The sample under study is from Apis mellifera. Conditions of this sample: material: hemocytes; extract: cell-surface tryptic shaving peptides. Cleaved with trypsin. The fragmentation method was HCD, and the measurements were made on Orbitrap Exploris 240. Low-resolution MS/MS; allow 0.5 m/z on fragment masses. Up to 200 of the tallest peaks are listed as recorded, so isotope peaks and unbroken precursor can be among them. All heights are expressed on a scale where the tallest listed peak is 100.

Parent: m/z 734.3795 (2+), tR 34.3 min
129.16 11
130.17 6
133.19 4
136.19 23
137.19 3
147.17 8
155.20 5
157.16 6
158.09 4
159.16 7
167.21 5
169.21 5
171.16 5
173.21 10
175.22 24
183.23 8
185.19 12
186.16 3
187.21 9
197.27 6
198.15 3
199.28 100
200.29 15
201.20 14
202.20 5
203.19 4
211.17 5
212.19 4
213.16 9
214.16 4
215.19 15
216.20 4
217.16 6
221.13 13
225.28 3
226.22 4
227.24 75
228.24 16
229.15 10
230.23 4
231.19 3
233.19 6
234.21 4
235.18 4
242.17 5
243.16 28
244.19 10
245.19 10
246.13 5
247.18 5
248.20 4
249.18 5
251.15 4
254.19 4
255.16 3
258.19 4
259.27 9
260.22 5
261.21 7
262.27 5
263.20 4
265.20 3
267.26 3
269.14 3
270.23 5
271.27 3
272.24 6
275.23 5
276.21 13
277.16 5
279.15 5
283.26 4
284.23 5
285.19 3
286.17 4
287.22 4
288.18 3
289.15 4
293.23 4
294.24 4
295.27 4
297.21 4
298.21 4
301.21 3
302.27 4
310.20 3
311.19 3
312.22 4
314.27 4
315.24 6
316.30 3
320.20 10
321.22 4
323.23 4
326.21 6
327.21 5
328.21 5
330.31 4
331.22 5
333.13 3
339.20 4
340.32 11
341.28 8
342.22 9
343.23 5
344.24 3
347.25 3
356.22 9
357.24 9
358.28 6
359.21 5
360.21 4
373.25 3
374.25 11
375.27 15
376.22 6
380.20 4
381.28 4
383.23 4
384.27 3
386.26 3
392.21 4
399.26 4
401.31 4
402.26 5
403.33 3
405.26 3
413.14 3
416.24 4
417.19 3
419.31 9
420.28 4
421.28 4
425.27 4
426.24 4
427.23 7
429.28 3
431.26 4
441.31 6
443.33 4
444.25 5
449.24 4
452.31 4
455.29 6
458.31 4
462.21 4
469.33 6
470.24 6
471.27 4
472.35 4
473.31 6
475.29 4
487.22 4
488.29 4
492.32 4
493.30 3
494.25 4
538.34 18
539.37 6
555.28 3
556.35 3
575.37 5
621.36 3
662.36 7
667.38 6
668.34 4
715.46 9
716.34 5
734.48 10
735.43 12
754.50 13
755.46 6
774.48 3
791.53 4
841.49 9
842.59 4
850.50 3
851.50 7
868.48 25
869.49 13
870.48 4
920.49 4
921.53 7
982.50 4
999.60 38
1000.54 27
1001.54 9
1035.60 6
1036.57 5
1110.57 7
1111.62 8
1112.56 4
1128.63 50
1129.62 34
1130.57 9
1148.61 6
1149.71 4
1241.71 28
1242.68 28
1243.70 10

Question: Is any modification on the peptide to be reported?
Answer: No modifications to list.

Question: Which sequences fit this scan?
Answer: LLIEMNSEYVTR
Reliability: very strong, 99%
Could also be: none found

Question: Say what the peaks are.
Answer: 199.28 = a2, 227.24 = b2, 1128.63 = y9, 999.60 = y8, 1129.62 = y9 13C, 1241.71 = y10, 1000.54 = y8 13C, 868.48 = y7, 175.22 = y1, 136.19 = immonium Y, 538.34 = y4, 375.27 = y3, 754.50 = y6, 869.49 = y7 13C, 276.21 = y2, 340.32 = b3, 357.24 = y3-H2O, 259.27 = y2-NH3, 1110.57 = y9-H2O, 539.37 = y4 13C, 755.46 = y6 13C, 667.38 = y5, 469.33 = b4, 850.50 = y7-H2O

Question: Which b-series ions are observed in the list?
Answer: b2, b3 and b4.

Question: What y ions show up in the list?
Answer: y1, y2, y3, y4, y5, y6, y7, y8, y9 and y10.

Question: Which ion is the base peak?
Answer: The peak at m/z 199.28 comes from a2, that is, the first 2 residues (LL), charge 1+, minus CO.

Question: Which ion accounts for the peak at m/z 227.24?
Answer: Peak at m/z 227.24, assigned b2: the first 2 residues (LL), charge 1+.